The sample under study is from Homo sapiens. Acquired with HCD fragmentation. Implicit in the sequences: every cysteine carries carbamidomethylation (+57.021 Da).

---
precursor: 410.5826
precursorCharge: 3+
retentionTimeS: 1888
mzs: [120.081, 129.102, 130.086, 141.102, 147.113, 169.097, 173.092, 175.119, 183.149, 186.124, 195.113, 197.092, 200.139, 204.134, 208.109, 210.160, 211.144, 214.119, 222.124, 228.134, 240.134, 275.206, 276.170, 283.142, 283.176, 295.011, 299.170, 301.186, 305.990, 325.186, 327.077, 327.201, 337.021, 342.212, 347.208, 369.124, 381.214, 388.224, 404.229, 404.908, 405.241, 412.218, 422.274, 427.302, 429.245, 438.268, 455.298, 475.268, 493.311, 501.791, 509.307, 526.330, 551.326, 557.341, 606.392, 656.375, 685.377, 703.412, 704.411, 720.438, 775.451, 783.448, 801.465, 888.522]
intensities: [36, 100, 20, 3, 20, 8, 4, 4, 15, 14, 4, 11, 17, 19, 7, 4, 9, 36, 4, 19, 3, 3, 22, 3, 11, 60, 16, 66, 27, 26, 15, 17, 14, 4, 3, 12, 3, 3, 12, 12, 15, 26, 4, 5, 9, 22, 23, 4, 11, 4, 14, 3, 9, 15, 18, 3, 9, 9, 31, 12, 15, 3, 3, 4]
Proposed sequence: KVNLAFKQPGK
Confidence in the match: secure
Other contenders: -
Modifications: none
Elemental formula: C57H96N16O14
Calculated monoisotopic mass: 1228.7292 Da
Protein: Vacuolar protein sorting-associated protein 26A (VPS26A, O75436)
Residues: 51-61
Neutral mass: 1228.726 Da
Marked peaks: 129.102 [y1-H2O], 301.186 [y3], 214.119 [int VN], 120.081 [Imm-F], 704.411 [y6], 412.218 [y4-NH3], 325.186 [b3-NH3], 455.298 [b4], 438.268 [b4-NH3], 276.170 [int FK], 147.113 [y1], 130.086 [y1-NH3], 228.134 [int NL], 204.134 [y2], 327.201 [int VNL], 200.139 [int NL-CO], 299.170 [int NLA], 775.451 [y7], 405.241 [precursor-NH3+++ isotope], 557.341 [y5], 186.124 [y2-H2O], 509.307 [b5-NH3], 404.229 [int FKQ], 404.908 [precursor-NH3+++], 283.176 [y3-H2O], 211.144 [b2-NH3], 429.245 [y4], 551.326 [y10++], 427.302 [a4], 888.522 [y8], 501.791 [y9++], 342.212 [b3], 475.268 [int AFKQ], 210.160 [b2-H2O], 388.224 [y7++], 656.375 [b6-NH3], 526.330 [b5], 347.208 [int AFK], 283.142 [int QPG]